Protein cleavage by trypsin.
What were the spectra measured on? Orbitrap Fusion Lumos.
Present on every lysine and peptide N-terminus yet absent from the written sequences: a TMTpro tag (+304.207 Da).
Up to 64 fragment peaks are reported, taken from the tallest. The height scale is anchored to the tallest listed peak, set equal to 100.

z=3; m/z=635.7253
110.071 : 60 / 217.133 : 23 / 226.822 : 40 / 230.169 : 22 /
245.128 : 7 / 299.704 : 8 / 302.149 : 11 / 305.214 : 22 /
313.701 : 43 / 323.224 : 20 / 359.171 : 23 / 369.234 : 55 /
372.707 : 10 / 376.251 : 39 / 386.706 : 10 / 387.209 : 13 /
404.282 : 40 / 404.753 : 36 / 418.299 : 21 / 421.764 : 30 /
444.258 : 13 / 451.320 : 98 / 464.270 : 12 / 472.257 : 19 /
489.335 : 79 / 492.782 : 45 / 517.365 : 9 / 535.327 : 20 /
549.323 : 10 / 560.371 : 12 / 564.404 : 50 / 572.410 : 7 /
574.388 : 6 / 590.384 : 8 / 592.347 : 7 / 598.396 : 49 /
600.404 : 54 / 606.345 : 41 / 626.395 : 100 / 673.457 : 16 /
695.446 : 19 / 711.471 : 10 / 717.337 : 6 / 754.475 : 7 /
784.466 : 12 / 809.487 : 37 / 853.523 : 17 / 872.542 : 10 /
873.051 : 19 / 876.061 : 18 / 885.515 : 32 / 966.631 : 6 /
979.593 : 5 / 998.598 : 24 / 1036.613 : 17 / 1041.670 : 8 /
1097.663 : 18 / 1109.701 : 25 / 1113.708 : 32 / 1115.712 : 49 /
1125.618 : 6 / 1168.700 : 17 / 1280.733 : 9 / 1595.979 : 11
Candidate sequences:
1. VPVHAVLTATNPLIR: confident
PTMs: only the fixed ones
Theoretical neutral mass: 1904.1532 Da
Error: +0.5 ppm
Bond coverage: 8 of 14
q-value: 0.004
Neutral mass: 1904.154 Da
Order not fixed by the main ion series: P2-V3, A9-L13, I14-R15
Fragment ions:
784.466 → y7
885.515 → y8
998.598 → y9
1097.663 → y10
1168.700 → y11
404.282 → b1
600.404 → b3
369.234 → b4++
404.753 → b5++
809.487 → b13++
572.410 → a3
110.071 → Imm-H
305.214 → tag ion